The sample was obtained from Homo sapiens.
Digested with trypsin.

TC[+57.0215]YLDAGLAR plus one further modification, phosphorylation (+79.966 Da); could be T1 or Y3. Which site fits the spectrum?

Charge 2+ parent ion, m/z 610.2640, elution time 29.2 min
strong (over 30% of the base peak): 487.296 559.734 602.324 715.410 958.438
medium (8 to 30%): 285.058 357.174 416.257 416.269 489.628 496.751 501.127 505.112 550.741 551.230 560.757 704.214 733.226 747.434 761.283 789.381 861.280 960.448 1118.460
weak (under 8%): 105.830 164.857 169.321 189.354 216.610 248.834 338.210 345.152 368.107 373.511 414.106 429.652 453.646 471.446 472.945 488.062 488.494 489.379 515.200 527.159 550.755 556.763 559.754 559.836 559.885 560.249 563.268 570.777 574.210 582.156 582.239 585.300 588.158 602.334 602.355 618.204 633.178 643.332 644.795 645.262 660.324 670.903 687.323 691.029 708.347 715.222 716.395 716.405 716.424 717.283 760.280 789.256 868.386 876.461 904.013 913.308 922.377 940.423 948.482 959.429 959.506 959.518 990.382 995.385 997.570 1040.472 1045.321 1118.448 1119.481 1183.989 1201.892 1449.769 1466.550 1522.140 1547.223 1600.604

The signal assigned to y9^2 at 559.734, y8 at 958.438 and y9 at 1118.460 is compatible with Y3 and not with T1. So it is Y3: TC[+57.0215]Y[+79.9663]LDAGLAR.

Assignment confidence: confident, 99%
Fragment annotation:
416.257: y4
487.296: y5
602.324: y6
715.410: y7
958.438: y8
1118.460: y9
559.734: y9^2
505.112: b3
618.204: b4
733.226: b5
861.280: b7
585.300: y6-NH3
940.423: y8-H2O
550.741: y9-H2O^2
551.230: y9-NH3^2
715.222: b5-H2O
357.174: LDAG internal